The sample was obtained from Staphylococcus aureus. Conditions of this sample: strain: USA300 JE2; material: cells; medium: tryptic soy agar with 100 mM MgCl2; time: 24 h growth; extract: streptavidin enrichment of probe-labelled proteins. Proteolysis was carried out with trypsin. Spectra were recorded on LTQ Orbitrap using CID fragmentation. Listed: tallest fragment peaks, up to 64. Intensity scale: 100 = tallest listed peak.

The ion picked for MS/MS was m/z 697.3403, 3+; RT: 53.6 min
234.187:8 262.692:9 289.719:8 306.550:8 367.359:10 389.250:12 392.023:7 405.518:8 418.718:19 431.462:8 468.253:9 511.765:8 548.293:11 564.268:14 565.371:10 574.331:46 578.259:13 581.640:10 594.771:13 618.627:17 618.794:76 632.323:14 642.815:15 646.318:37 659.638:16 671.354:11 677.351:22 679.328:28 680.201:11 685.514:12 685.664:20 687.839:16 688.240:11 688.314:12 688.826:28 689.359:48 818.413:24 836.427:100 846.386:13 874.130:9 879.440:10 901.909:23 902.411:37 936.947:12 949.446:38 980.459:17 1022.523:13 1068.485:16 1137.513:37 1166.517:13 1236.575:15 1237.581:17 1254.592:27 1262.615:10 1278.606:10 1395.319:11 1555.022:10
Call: ISTDFIEDFSVFDGQTIR (99%)
Calculated mass: 2089.0004 Da
Precursor error: -0.6 ppm
Intensity explained: 45%
Bond coverage: 9 of 17
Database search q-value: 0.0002
Protein match: Small ribosomal subunit protein bS1 (rpsA, Q99U14)
Taxon: Staphylococcus aureus
Observed mass: 2088.999 Da
Cleavage: one end was not made by the enzyme
Residues the ladder does not order: I1-F5, D8-F9, G14-Q15, T16-R18
Fragment ions:
234.187 8 ?
262.692 9 ?
289.719 8 ?
306.550 8 ?
367.359 10 ?
389.250 12 y3
392.023 7 ?
405.518 8 ?
418.718 19 y7^2
431.462 8 ?
468.253 9 y8^2
511.765 8 y9^2
548.293 11 ?
564.268 14 b5
565.371 10 ?
574.331 46 y5
578.259 13 ?
581.640 10 ?
594.771 13 ?
618.627 17 ?
618.794 76 ?
632.323 14 ?
642.815 15 y11^2
646.318 37 ?
659.638 16 ?
671.354 11 y6-H2O
677.351 22 b6
679.328 28 ?
680.201 11 ?
685.514 12 ?
685.664 20 ?
687.839 16 ?
688.240 11 ?
688.314 12 ?
688.826 28 ?
689.359 48 y6
818.413 24 y7-H2O
836.427 100 y7
846.386 13 ?
874.130 9 ?
879.440 10 ?
901.909 23 ?
902.411 37 ?
936.947 12 y16-NH3^2
949.446 38 ?
980.459 17 y17-NH3^2
1022.523 13 y9
1068.485 16 b9
1137.513 37 b10-H2O
1166.517 13 ?
1236.575 15 b11-H2O
1237.581 17 b11-H2O isotope
1254.592 27 b11
1262.615 10 ?
1278.606 10 ?
1395.319 11 ?
1555.022 10 ?